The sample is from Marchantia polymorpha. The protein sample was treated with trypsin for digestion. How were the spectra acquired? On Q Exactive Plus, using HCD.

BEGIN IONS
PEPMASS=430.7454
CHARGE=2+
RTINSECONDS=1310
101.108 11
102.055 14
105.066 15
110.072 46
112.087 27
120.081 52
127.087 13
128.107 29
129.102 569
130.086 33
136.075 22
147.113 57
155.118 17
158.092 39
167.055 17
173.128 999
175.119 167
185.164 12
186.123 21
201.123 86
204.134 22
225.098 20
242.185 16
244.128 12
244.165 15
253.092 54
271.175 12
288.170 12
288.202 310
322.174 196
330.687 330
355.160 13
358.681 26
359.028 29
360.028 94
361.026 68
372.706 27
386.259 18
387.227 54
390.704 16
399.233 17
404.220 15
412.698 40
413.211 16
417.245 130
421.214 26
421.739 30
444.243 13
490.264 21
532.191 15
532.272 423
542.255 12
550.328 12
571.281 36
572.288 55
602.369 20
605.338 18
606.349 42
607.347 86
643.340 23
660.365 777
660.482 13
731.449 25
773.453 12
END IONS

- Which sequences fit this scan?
  SIKDEIR
Conf.: very high, 99%
Could also be: none

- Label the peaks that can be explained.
  101.108: immonium K, 102.055: immonium E, 112.087: immonium R-NH3, 158.092: y1-NH3, 173.128: a2, 175.119: y1, 201.123: b2, 242.185: IK internal, 244.128: KD internal, 271.175: y2-NH3, 288.202: y2, 322.174: y5-NH3 2+, 330.687: y5 2+, 387.227: y6 2+, 399.233: y3-H2O, 417.245: y3, 421.739: prec-H2O 2+, 444.243: b4, 532.272: y4, 643.340: y5-NH3, 660.365: y5, 773.453: y6

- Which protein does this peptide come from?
  Uncharacterized protein (AXG93_3911s1290, A0A176W323), residues 204 to 210 (not unique: other genes encoding it, 1).